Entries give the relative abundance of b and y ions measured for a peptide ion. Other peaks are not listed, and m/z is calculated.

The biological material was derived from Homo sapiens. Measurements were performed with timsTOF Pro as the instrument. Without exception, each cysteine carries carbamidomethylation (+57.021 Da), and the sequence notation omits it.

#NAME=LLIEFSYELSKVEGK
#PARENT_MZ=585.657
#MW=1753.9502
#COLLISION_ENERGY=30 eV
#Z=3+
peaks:
- 227.175=62 [b(2)]
- 333.177=71 [y(3)]
- 340.259=68 [b(3)]
- 432.245=49 [y(4)]
- 445.253=63 [y(8)^2]
- 526.785=60 [y(9)^2]
- 560.340=92 [y(5)]
- 570.301=54 [y(10)^2]
- 616.370=54 [b(5)]
- 643.835=100 [y(11)^2]
- 647.372=68 [y(6)]
- 708.356=47 [y(12)^2]
- 760.456=64 [y(7)]
- 764.898=58 [y(13)^2]
- 821.440=59 [y(14)^2]
- 889.499=37 [y(8)]
- 1052.562=54 [y(9)]
- 1139.594=88 [y(10)]

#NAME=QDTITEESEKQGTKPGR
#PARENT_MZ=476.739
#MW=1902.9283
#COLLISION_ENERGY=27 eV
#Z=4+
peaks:
- 329.193=51 [y(3)]
- 372.212=100 [y(7)^2]
- 544.296=83 [y(10)^2]
- 581.267=67 [b(10)^2]
- 608.818=80 [y(11)^2]
- 615.357=68 [y(6)]
- 673.339=65 [y(12)^2]
- 688.315=65 [b(6)]
- 723.863=8 [y(13)^2]
- 743.416=49 [y(7)]
- 871.511=77 [y(8)]
- 888.442=58 [y(16)^2]
- 1087.585=43 [y(10)]

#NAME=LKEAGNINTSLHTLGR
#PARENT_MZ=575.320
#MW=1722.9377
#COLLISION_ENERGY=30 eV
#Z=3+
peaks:
- 242.186=40 [b(2)]
- 292.169=89 [y(5)^2]
- 345.224=59 [y(3)]
- 371.229=74 [b(3)]
- 420.732=65 [b(8)^2]
- 446.272=37 [y(4)]
- 471.256=52 [b(9)^2]
- 499.287=27 [b(5)]
- 499.773=55 [y(9)^2]
- 556.315=59 [y(10)^2]
- 583.331=68 [y(5)]
- 613.330=45 [b(6)]
- 613.336=75 [y(11)^2]
- 641.847=56 [y(12)^2]
- 677.365=59 [y(13)^2]
- 690.367=59 [b(13)^2]
- 696.415=41 [y(6)]
- 726.414=23 [b(7)]
- 741.887=100 [y(14)^2]
- 783.447=72 [y(7)]
- 884.495=58 [y(8)]
- 998.538=53 [y(9)]
- 1111.622=42 [y(10)]

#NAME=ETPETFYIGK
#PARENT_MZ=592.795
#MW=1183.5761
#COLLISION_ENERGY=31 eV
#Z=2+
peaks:
- 231.098=40 [b(2)]
- 317.218=54 [y(3)]
- 328.150=63 [b(3)]
- 457.193=46 [b(4)]
- 480.282=38 [y(4)]
- 627.350=34 [y(5)]
- 728.398=100 [y(6)]
- 857.440=48 [y(7)]
- 868.372=48 [b(7)]
- 954.493=59 [y(8)]

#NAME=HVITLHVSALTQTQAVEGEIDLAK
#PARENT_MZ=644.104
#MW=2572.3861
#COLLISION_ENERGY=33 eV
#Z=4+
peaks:
- 350.219=38 [b(3)]
- 351.208=81 [b(6)^2]
- 444.259=73 [b(8)^2]
- 446.261=100 [y(4)]
- 559.345=84 [y(5)]
- 586.843=72 [b(11)^2]
- 745.409=57 [y(7)]
- 874.452=48 [y(8)]
- 973.520=37 [y(9)]
- 1071.631=37 [b(10)]

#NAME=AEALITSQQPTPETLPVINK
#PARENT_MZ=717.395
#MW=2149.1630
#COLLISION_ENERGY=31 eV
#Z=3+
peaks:
- 201.087=58 [b(2)]
- 272.124=29 [b(3)]
- 385.208=23 [b(4)]
- 498.292=34 [b(5)]
- 505.798=100 [y(9)^2]
- 570.361=10 [y(5)]
- 604.848=43 [y(11)^2]
- 668.877=31 [y(12)^2]
- 683.445=4 [y(6)]
- 686.372=24 [b(7)]
- 784.493=29 [y(7)]
- 826.946=5 [y(15)^2]
- 913.535=19 [y(8)]
- 942.489=20 [b(9)]
- 975.549=49 [y(18)^2]
- 1010.588=29 [y(9)]
- 1140.589=17 [b(11)]
- 1208.688=36 [y(11)]

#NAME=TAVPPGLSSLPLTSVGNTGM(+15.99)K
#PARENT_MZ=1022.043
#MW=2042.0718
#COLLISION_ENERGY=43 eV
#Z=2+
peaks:
- 272.160=38 [b(3)]
- 351.170=49 [y(3)]
- 369.213=57 [b(4)]
- 466.266=50 [b(5)]
- 623.282=39 [y(6)]
- 636.372=29 [b(7)]
- 723.404=79 [b(8)]
- 809.382=100 [y(8)]
- 910.430=58 [y(9)]
- 923.520=45 [b(10)]
- 1020.572=66 [b(11)]
- 1023.514=53 [y(10)]
- 1120.567=45 [y(11)]
- 1320.683=31 [y(13)]
- 1674.873=40 [y(17)]

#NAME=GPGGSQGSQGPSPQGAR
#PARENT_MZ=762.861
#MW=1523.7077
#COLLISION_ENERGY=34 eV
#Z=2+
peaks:
- 356.156=46 [b(5)]
- 484.215=76 [b(6)]
- 528.289=44 [y(5)]
- 712.374=98 [y(7)]
- 756.327=100 [b(9)]
- 769.395=70 [y(8)]
- 897.454=50 [y(9)]
- 1041.507=56 [y(11)]
- 1169.566=30 [y(12)]
- 1256.598=48 [y(13)]

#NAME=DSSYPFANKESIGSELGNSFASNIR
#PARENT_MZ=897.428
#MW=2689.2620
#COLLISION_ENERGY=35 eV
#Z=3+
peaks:
- 288.203=31 [y(2)]
- 290.098=12 [b(3)]
- 402.246=44 [y(3)]
- 453.162=48 [b(4)]
- 483.244=24 [y(9)^2]
- 489.278=39 [y(4)]
- 505.733=53 [b(9)^2]
- 539.786=73 [y(10)^2]
- 550.214=27 [b(5)]
- 560.315=51 [y(5)]
- 647.823=4 [y(12)^2]
- 670.312=32 [b(12)^2]
- 676.334=42 [y(13)^2]
- 697.283=45 [b(6)]
- 698.823=39 [b(13)^2]
- 707.383=100 [y(6)]
- 732.876=31 [y(14)^2]
- 742.339=47 [b(14)^2]
- 768.320=19 [b(7)]
- 776.392=30 [y(15)^2]
- 794.416=34 [y(7)]
- 806.860=39 [b(15)^2]
- 840.913=24 [y(16)^2]
- 863.402=16 [b(16)^2]
- 891.913=72 [b(17)^2]
- 908.458=68 [y(8)]
- 948.934=27 [b(18)^2]
- 961.982=43 [y(18)^2]
- 965.480=42 [y(9)]
- 992.450=33 [b(19)^2]
- 997.500=28 [y(19)^2]
- 1010.458=36 [b(9)]
- 1065.984=21 [b(20)^2]
- 1078.564=17 [y(10)]
- 1101.503=47 [b(21)^2]
- 1119.561=38 [y(21)^2]
- 1139.500=19 [b(10)]
- 1201.093=35 [y(22)^2]
- 1258.582=25 [b(24)^2]
- 1339.616=25 [b(12)]

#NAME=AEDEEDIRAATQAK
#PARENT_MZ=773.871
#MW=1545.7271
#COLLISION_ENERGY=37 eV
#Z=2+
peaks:
- 316.114=100 [b(3)]
- 518.293=36 [y(5)]
- 958.411=50 [b(8)]
- 973.543=12 [y(9)]
- 1029.448=62 [b(9)]
- 1100.485=98 [b(10)]
- 1231.628=25 [y(11)]